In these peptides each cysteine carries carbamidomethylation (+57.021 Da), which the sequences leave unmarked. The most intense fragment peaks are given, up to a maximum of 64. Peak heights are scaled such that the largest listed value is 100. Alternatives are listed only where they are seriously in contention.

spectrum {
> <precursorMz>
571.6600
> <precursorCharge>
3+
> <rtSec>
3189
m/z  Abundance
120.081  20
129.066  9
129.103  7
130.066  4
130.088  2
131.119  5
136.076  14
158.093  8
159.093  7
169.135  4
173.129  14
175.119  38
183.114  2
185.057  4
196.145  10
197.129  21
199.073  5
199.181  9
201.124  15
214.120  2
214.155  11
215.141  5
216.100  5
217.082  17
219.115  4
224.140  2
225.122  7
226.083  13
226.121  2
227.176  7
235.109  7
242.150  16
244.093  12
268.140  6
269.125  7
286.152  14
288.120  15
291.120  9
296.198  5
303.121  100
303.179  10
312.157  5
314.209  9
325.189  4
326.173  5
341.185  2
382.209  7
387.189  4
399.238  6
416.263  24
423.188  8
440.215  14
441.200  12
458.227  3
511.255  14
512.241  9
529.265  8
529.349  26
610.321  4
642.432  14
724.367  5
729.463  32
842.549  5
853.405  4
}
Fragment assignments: [(175.119, "y1 +R"), (303.179, "y2 +Q"), (416.263, "y3 +L"), (529.349, "y4 +I"), (642.432, "y5 +L"), (729.463, "y6 +S"), (842.549, "y7 +L"), (242.150, "b2 +QI"), (458.227, "b4 +TD"), (529.265, "b5 +A"), (158.093, "y1-NH3"), (286.152, "y2-NH3"), (399.238, "y3-NH3"), (224.140, "b2-H2O"), (225.122, "b2-NH3"), (325.189, "b3-H2O"), (326.173, "b3-NH3"), (440.215, "b4-H2O"), (441.200, "b4-NH3"), (511.255, "b5-H2O"), (512.241, "b5-NH3"), (610.321, "b6-H2O"), (724.367, "b7-H2O"), (853.405, "b8-H2O"), (214.155, "a2"), (173.129, "LS-CO internal"), (183.114, "LS-H2O internal"), (197.129, "IT-H2O internal"), (199.073, "TD-H2O internal"), (199.181, "LI-CO internal"), (201.124, "LS internal"), (214.120, "VN internal"), (215.141, "IT internal"), (216.100, "NE-CO internal"), (217.082, "TD internal"), (226.083, "NE-H2O internal"), (227.176, "LI internal"), (244.093, "NE internal"), (288.120, "TDA internal"), (296.198, "LSL-H2O internal"), (314.209, "LSL internal"), (387.189, "TDAV internal")]
Likeliest peptide: QITDAVNELSLILQR
How sure: near certain, 99%
Chemical formula: C74H129N21O25
Calculated mass: 1711.9468 Da
Intensity explained: 65%
Backbone bonds with an ion: 10 of 14
Protein's organism: Homo sapiens
Residues the ladder does not order: Q1-I2, T3-D4, V6-E8

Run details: Species of origin: Homo sapiens. Sample conditions: material: urinary exosomes. Peptides were generated by digestion with trypsin. Fragmentation | HCD.